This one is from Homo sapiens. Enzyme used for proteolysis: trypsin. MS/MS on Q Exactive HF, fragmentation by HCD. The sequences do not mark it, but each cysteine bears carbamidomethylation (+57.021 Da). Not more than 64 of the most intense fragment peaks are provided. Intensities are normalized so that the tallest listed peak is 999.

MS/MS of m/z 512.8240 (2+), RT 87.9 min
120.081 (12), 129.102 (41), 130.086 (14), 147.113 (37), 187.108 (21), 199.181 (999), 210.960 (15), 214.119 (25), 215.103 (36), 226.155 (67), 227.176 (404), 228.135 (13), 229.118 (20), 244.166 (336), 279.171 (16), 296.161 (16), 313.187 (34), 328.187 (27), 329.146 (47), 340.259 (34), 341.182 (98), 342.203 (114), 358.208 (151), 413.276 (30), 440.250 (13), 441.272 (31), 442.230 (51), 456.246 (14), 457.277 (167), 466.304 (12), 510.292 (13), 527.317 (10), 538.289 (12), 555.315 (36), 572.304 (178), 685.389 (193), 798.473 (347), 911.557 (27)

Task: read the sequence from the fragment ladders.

The neutral mass of the precursor (m/z 512.8240, 2+) is 1023.633 Da.

Stepping through the y ions from the C-terminus, beginning from water plus a proton (19.018):
y1 147.113: +128.095 = K
y2 244.166: +97.053 = P
y3 358.208: +114.042 = N
y4 457.277: +99.069 = V
y5 572.304: +115.027 = D
y6 685.389: +113.085 = L/I
y7 798.473: +113.084 = L/I
y8 911.557: +113.084 = L/I
From the last y ion to the whole peptide (MH+): 113.08 = L/I

The b ions, taken from the N-terminus, build up from a proton (1.007):
b2 227.176: +226.169 = a mass that would fit L/I + L/I
b3 340.259: +113.083 = L/I

The peptide assignment is LILLDVNPK, for which the calculated mass is 1023.633 Da. The ladders do not distinguish L from I.

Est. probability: 99%
Identified fragments:
147.113	y1
244.166	y2
358.208	y3
457.277	y4
572.304	y5
685.389	y6
798.473	y7
911.557	y8
227.176	b2
340.259	b3
129.102	y1-H2O
130.086	y1-NH3
226.155	y2-H2O
341.182	y3-NH3
440.250	y4-NH3
199.181	a2
187.108	int(DV-CO)
214.119	int(VN)
215.103	int(DV)
229.118	int(LD)
328.187	int(LDV)
329.146	int(DVN)
342.203	int(LLD)
441.272	int(LLDV)
442.230	int(LDVN)